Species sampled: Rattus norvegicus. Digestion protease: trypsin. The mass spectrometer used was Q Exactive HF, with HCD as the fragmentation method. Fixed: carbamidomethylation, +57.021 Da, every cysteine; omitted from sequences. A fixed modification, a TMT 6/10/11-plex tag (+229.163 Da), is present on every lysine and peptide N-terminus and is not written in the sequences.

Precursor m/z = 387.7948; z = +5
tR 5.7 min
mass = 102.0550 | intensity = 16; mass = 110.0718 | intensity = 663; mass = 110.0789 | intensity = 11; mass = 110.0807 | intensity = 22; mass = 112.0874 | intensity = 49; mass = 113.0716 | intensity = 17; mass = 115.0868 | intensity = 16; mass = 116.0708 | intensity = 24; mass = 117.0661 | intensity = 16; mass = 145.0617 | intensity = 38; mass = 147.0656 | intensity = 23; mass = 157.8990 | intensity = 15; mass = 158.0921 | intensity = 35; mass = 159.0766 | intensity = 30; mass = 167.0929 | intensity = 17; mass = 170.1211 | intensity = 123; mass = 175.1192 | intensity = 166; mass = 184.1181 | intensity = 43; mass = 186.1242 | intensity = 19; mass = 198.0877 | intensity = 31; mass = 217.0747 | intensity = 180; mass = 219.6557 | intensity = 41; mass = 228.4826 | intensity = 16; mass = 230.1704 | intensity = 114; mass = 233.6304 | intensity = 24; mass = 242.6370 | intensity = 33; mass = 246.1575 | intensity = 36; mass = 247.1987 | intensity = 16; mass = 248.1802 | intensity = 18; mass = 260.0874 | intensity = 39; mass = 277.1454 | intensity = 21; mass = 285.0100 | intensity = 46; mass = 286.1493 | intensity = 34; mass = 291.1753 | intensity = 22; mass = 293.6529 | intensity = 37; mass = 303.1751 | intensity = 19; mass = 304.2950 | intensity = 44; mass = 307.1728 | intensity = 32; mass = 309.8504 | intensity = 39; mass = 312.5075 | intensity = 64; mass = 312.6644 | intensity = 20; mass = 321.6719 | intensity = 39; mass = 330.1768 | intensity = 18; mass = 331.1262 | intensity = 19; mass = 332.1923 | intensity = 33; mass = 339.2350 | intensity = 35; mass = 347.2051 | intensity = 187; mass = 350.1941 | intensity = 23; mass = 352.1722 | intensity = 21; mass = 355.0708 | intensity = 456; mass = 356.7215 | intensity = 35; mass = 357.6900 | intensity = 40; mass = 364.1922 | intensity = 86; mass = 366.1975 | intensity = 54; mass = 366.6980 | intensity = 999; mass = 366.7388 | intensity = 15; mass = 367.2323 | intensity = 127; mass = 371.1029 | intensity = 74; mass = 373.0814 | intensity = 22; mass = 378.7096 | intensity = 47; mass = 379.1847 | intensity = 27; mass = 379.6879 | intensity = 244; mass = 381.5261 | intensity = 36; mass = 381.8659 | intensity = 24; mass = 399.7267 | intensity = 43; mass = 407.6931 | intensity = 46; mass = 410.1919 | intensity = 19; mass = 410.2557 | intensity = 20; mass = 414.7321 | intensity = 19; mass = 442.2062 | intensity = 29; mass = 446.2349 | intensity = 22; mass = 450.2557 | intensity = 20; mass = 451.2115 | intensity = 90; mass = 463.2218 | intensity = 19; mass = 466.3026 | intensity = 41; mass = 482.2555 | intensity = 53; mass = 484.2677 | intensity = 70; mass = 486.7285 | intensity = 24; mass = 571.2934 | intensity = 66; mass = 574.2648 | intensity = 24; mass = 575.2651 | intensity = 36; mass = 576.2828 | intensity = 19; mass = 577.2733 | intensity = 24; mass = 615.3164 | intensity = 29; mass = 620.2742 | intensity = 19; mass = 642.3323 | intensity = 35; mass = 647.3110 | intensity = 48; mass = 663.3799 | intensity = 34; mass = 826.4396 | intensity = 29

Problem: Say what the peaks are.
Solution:
ion	m/z
y(1) +R	175.1192
y(2) +A	246.1575
y(3) +T	347.2051
y(4) +H	484.2677
y(4)^2	242.6370
y(5) +S	571.2934
y(5)^2	286.1493
y(6) +A	642.3323
y(6)^2	321.6719
y(7)^2 +D	379.1847
y(8)^2 +G	407.6931
y(9)^2 +S	451.2115
y(10)^2 +A	486.7285
b(1) +H	367.2323
b(1)^2	184.1181
b(2) +V	466.3026
b(3)^2 +M[Oxidation]	307.1728
b(4)^2 +N	364.1922
b(5) +V	826.4396
b(6)^2 +H	482.2555
b(10)^2	647.3110
y(1)-NH3	158.0921
y(3)-NH3	330.1768
y(4)-H2O^2	233.6304
y(5)-H2O^2	277.1454
y(6)-H2O^2	312.6644
y(9)-H2O^2	442.2062
b(4)-CH4SO	663.3799
a(1)	339.2350
int SGD	260.0874
int ASGD	331.1262
H immonium	110.0718
R-NH3 immonium	112.0874
tag ion	230.1704

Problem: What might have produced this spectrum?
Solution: HVM[Oxidation]NVHASGDASHTAR, 0.99

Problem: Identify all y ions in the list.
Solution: y1, y2, y3, y4, y5, y6, y7, y8, y9 and y10.

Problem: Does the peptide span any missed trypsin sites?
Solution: No, none.

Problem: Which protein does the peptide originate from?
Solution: Erythrocyte membrane protein band 4.1-like 3 (Epb41l3, A6KF70), residues 878 to 893; the same sequence is also encoded elsewhere (other genes: 2).

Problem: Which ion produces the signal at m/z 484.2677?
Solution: m/z 484.2677 is identified as y(4), representing the last 4 residues (HTAR), charge 1+.